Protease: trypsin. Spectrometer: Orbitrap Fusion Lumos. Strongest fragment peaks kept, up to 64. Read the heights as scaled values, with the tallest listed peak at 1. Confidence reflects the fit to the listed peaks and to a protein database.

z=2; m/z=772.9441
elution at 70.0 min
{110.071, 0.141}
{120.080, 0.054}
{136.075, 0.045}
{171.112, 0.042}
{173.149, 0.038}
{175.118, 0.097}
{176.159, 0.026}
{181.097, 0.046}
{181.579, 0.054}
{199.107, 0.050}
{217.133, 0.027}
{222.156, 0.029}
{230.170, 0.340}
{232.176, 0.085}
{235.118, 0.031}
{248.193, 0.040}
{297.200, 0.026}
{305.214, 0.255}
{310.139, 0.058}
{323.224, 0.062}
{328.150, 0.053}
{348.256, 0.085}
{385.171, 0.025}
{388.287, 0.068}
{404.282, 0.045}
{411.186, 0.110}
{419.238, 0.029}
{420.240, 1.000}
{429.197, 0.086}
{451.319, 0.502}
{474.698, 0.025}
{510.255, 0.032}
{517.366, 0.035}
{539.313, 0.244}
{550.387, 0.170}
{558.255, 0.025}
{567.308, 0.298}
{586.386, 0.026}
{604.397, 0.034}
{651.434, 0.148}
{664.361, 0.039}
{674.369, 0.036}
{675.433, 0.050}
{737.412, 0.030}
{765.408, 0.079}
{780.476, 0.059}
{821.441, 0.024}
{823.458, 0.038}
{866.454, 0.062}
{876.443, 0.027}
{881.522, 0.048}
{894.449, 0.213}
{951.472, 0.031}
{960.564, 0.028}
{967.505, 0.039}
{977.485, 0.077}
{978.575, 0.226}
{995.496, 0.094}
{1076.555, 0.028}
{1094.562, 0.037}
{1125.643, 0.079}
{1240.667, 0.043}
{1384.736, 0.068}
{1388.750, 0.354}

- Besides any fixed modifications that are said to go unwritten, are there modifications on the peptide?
  Yes - a TMTpro tag on the N-terminus and a TMTpro tag on K8.

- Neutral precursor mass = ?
  1543.874 Da, where the mass equals 2 times (m/z − 1.00728).

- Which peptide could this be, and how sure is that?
  [TMTpro]-DFPTETVK[TMTpro] (confidence 99%)

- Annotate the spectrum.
  y(1)+: 451.319
y(2)+: 550.387
y(3)+: 651.434
y(4)+: 780.476
y(5)+: 881.522
y(6)+: 978.575
y(7)+: 1125.643
b(1)+: 420.240
b(2)+: 567.308
b(3)+: 664.361
b(4)+: 765.408
b(5)+: 894.449
b(6)+: 995.496
b(7)+: 1094.562
y(6)-H2O+: 960.564
b(5)-H2O+: 876.443
b(6)-H2O+: 977.485
b(7)-H2O+: 1076.555
a(2)+: 539.313
a(4)+: 737.412
a(5)+: 866.454
a(6)+: 967.505
PT-CO internal: 171.112
PT-H2O internal: 181.097
PT internal: 199.107
PTE-H2O internal: 310.139
PTE internal: 328.150
PTET internal: 429.197
imm. F: 120.080
whole tag: 305.214

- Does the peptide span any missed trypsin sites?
  No missed sites.

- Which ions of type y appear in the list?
  y1, y2, y3, y4, y5, y6 and y7.

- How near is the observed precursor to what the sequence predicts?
  By calculation the m/z is 772.9444, which means an error of -0.4 ppm.

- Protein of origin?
  Interferon-related developmental regulator 1 (Ifrd1, P19182), residues 348 to 355.